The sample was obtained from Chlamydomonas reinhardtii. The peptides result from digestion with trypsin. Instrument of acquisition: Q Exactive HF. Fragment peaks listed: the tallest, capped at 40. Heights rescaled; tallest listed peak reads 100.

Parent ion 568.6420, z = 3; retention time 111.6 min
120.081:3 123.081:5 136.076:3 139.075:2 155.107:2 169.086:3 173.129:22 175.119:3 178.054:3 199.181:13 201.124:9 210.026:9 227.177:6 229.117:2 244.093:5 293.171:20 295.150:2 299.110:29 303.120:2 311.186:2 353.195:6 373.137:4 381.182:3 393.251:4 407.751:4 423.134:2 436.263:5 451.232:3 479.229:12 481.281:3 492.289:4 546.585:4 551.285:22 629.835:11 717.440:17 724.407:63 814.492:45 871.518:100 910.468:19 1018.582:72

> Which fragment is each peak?
175.119 -> y1 +R, 492.289 -> y4 +FAV, 717.440 -> y6 +PK, 814.492 -> y7 +P, 407.751 -> y7++, 871.518 -> y8 +G, 436.263 -> y8++, 1018.582 -> y9 +F, 201.124 -> b2 +SL, 629.835 -> y11-NH3++, 173.129 -> a2, 199.181 -> internal-LL-CO, 227.177 -> internal-LL, 229.117 -> internal-LD, 244.093 -> internal-DQ, 373.137 -> internal-DQE, 120.081 -> immonium F

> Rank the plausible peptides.
SLLDQEFGPPKFAVR (confident)